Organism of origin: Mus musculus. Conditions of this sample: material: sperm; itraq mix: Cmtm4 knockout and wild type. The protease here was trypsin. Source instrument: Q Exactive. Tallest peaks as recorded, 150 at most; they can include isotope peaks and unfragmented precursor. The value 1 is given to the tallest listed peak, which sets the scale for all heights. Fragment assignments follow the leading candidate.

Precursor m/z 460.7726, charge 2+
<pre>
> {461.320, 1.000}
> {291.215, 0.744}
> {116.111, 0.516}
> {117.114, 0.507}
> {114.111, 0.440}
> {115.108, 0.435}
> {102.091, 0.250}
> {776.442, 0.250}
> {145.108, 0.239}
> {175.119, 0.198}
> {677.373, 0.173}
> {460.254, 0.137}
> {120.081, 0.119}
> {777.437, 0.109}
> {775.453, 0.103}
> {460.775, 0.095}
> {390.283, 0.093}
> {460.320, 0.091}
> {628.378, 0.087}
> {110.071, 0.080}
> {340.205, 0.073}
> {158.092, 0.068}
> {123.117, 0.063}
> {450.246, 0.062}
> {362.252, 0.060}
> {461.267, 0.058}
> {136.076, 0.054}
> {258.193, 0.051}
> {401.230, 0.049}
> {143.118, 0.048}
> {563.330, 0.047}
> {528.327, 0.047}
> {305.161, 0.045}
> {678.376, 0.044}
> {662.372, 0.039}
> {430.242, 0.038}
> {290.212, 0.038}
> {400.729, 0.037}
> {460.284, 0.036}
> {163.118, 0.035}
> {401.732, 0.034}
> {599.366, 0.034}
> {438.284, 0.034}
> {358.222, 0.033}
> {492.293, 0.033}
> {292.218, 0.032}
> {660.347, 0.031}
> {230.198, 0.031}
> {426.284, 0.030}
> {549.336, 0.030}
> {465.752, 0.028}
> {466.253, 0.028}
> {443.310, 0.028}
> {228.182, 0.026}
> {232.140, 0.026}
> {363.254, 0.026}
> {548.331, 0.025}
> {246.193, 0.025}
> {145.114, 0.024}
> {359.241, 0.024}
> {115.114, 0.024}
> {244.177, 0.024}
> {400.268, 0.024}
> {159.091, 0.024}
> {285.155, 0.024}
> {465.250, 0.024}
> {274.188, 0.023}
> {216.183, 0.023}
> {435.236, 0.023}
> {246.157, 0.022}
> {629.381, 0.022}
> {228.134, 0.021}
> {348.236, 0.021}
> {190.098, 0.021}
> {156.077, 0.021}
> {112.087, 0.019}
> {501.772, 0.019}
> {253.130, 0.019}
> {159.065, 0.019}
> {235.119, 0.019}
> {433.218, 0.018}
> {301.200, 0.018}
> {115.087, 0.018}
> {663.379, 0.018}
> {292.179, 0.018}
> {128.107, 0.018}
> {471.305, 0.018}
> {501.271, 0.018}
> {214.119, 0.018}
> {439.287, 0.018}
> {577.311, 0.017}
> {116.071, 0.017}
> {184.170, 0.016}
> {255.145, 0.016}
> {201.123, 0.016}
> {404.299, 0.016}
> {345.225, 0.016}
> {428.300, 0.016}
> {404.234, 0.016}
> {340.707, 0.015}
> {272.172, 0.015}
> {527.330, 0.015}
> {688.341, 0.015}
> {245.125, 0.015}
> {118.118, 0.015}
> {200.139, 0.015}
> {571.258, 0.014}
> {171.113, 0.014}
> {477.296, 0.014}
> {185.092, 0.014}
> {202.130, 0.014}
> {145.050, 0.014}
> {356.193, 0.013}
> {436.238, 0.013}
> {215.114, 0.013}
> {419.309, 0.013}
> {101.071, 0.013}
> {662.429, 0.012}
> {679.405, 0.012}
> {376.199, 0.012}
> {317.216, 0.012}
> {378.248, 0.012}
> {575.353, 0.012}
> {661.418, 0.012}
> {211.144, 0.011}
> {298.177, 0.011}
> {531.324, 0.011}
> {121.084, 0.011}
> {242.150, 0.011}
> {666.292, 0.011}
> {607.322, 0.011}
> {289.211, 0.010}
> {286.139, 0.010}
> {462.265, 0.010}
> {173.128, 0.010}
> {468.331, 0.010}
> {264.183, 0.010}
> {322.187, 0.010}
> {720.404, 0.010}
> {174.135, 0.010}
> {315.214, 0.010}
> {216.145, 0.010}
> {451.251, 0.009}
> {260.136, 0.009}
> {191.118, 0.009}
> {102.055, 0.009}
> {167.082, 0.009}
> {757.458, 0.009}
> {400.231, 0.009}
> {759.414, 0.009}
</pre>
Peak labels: {"175.12": "y1", "322.19": "y2", "450.25": "y4", "563.33": "y5", "677.37": "y6", "244.18": "b1", "358.22": "b2", "471.31": "b3", "528.33": "b4", "599.37": "b5", "158.09": "y1-NH3", "305.16": "y2-NH3", "376.20": "y3-NH3", "433.22": "y4-NH3", "660.35": "y6-NH3", "216.18": "a1", "443.31": "a3", "460.78": "precursor²⁺", "242.15": "LGA internal", "285.16": "NLG internal", "356.19": "NLGA internal", "112.09": "imm(R-NH3)", "120.08": "imm(F)", "145.11": "tag ion", "114.11": "reporter", "115.11": "reporter", "115.11": "reporter", "116.11": "reporter", "117.11": "reporter", "118.12": "reporter iso1", "121.08": "imm(F) iso1", "451.25": "y4 iso1", "678.38": "y6 iso1"}
Candidates, best first: {"(itraq4)-VNLGAFR": "almost certain, 99%"}
Elemental formula: C39[13C]3H69N12[15N]O10; Backbone bonds with an ion: 6 of 6; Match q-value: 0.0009; Protein match: COP9 signalosome complex subunit 5 (Cops5, O35864); Location: 181-187; Precursor neutral mass: 919.531 Da; Order not fixed by the main ion series: none